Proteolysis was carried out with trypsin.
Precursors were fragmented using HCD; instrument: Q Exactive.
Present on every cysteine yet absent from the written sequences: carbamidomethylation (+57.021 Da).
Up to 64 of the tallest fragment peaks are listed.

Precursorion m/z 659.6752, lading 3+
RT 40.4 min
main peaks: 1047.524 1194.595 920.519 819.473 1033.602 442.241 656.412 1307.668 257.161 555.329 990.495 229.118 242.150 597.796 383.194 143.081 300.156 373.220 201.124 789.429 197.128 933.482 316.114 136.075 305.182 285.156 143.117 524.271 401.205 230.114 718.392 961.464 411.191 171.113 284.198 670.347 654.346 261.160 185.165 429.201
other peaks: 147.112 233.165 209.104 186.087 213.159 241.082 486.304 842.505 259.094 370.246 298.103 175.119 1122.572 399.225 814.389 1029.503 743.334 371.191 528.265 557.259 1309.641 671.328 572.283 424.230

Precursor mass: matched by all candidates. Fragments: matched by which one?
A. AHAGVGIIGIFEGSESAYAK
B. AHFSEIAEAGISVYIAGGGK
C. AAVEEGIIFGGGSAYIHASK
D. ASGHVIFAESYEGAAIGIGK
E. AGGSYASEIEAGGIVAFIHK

Selected: C, AAVEEGIIFGGGSAYIHASK.

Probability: 0.99
What each peak is:
1047.524	y11
1194.595	y12
442.241	y4
1307.668	y13
555.329	y5
990.495	y10
229.118	int(VE)
242.150	b3
597.796	y12²⁺
143.081	b2
300.156	int(AVE)
201.124	int(VE-CO)
789.429	y7
933.482	y9
316.114	int(EEG)
136.075	Imm-Y
305.182	y3
143.117	int(AV-CO)
524.271	y11²⁺
718.392	y6
171.113	int(AV)
284.198	int(GII)
670.347	b7
654.346	y13²⁺
261.160	int(IF)
429.201	int(AVEE)
147.112	y1
233.165	int(IF-CO)
209.104	int(HA)
241.082	int(EE-H2O)
259.094	int(EE)
298.103	int(EEG-H2O)
1029.503	y11-H2O
371.191	b4
557.259	b6
424.230	y4-H2O